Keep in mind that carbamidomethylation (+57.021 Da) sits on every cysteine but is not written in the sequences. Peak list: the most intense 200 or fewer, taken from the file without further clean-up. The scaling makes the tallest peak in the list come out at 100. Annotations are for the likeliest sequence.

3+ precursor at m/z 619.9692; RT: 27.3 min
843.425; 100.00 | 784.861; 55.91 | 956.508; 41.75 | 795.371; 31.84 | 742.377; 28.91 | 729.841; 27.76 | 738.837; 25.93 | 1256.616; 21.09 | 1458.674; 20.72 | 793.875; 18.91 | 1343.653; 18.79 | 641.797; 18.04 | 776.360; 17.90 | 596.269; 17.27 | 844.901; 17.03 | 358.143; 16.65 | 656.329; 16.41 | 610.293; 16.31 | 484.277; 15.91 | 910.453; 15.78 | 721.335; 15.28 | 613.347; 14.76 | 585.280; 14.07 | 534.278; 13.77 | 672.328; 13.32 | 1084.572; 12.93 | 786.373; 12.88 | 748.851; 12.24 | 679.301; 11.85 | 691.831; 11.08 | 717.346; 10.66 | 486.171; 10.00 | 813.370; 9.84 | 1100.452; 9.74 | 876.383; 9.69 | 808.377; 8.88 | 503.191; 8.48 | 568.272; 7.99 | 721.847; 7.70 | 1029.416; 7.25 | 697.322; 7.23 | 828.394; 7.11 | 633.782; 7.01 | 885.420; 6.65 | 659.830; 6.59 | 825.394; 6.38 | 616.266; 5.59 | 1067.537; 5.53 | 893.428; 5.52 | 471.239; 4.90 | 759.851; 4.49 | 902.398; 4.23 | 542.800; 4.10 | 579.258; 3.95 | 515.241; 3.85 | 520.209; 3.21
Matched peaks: y6 (742.38), y7 +T (843.43), y8 +L (956.51), y9 +Q (1084.57), y11 +GD (1256.62), y12 +S (1343.65), y12++ (672.33), y13 +D (1458.67), y13++ (729.84), y14++ +Q (793.88), b9 (902.40), y9-NH3 (1067.54), y9-NH3++ (534.28), y13-NH3++ (721.34), y14-H2O++ (784.86), y16-NH3++ (885.42)
Possible identities:
* ASLQDSGDQLTEEHVTK (0.50)
* ASIQDSGDQLTEEHVTK (0.50)
Neutral mass: 1856.886 Da

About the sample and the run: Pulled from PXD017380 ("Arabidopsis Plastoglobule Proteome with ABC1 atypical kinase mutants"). Species sampled: Arabidopsis thaliana. Recorded for this sample: strain: Col-0; time: 2.5 weeks growth; medium: soil, 16 hour photoperiod. Proteolysis was carried out with trypsin. Measurements were performed with Q Exactive as the instrument.